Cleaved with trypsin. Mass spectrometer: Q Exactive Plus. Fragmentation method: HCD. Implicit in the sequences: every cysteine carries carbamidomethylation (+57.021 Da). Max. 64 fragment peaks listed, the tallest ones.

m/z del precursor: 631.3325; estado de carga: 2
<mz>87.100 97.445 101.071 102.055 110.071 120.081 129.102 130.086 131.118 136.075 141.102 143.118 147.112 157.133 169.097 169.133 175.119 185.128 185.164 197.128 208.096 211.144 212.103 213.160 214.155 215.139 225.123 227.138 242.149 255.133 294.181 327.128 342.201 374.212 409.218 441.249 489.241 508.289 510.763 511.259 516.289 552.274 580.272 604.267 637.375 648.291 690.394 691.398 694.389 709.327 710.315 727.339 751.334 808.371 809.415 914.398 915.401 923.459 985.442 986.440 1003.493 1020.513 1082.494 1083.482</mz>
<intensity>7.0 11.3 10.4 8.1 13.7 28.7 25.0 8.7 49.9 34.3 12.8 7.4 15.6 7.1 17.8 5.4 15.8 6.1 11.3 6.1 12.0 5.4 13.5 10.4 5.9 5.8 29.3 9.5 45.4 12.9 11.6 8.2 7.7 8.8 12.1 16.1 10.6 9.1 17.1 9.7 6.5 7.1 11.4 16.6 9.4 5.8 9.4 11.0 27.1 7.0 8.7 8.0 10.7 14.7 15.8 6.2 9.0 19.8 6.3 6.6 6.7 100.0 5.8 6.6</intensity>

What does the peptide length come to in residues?
The peptide has 11 residues.

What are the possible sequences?
* IQPNDGPVFFK 99%

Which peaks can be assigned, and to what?
y9 (1020.513), b2 (242.149), b2-NH3 (225.123), imm. F (120.081), y6 (694.389), y1-H2O (129.102), y8 (923.459), y9++ (510.763), y3 (441.249), y7 (809.415), y1 (147.112), y2 (294.181), int PNDGPV (580.272), imm. Q (101.071), y5 (637.375), y1-NH3 (130.086), int PND (327.128), y9-NH3 (1003.493), a2 (214.155)

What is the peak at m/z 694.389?
m/z 694.389 is labelled y6, which refers to the last 6 residues (GPVFFK), charge 1+.

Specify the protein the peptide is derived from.
CB1 cannabinoid receptor-interacting protein 1 (Cnrip1, Q5M8N0), residues 16 to 26.